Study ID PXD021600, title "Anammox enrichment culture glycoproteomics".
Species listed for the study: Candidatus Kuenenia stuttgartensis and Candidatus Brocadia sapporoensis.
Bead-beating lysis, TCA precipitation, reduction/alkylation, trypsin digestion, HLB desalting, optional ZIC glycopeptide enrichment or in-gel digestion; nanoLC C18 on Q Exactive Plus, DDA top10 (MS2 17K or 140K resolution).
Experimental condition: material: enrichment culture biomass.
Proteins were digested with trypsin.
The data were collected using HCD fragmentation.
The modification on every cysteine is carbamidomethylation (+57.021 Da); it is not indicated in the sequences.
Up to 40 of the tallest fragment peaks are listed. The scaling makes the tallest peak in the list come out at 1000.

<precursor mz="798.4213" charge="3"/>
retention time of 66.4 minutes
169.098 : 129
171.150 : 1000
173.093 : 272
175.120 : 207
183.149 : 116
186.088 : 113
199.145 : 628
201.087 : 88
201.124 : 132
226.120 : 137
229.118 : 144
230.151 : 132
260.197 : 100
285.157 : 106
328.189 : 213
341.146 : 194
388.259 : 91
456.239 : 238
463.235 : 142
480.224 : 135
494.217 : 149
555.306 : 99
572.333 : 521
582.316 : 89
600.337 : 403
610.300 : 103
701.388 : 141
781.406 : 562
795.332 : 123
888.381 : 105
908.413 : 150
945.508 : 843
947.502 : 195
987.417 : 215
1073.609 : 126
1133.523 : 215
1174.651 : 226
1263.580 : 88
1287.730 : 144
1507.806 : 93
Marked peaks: 260.20 [y2 +LK], 388.26 [y3 +Q], 600.34 [y5 +PD], 701.39 [y6 +T], 945.51 [y8 +PF], 1073.61 [y9 +K], 1174.65 [y10 +T], 1287.73 [y11 +I], 1507.81 [y13 +GY], 947.50 [y18++], 199.15 [b2 +VV], 328.19 [b3 +E], 171.15 [a2], 173.09 [internal AT], 186.09 [internal AN], 201.09 [internal EA], 201.12 [internal VE-CO], 229.12 [internal VE], 230.15 [internal TK], 341.15 [internal PDQ]
Best match: VVEATGSGANGYITKPFTPDQLK
Reliability: 0.99
Monoisotopic mass: 2392.2274 Da
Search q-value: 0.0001
Precursor neutral mass: 2392.242 Da